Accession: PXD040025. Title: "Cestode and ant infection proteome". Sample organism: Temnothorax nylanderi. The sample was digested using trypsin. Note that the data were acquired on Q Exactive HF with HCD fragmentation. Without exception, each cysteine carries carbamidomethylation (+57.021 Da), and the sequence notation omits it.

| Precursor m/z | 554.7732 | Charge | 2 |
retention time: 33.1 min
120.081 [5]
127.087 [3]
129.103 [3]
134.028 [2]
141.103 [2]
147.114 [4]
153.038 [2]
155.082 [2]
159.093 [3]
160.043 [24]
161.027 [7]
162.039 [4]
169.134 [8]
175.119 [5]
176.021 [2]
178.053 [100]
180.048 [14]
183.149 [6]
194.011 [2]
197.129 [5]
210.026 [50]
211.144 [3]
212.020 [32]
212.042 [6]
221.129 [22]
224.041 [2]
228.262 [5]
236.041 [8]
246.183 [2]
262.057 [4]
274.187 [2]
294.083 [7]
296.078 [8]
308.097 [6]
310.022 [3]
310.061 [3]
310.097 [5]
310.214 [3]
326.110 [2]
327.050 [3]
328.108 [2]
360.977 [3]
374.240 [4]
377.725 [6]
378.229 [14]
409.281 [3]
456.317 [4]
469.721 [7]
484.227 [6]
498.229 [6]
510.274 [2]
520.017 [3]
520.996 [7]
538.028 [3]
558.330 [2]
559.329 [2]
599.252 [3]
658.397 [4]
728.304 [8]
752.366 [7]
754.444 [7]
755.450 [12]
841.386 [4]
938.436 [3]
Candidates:
1. LGPLEDHGDR - 90%
Elemental formula: C46H73N15O17; Calculated mass: 1107.5309 Da; Precursor mass error: +0.9 ppm; Cleavages seen: 7 of 9; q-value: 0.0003; Order not shown by the fragments: H7-D9
Marked peaks: 175.119 y1, 469.721 y8^2+, 484.227 y4, 498.229 y9^2+, 599.252 y5, 728.304 y6, 841.386 y7, 938.436 y8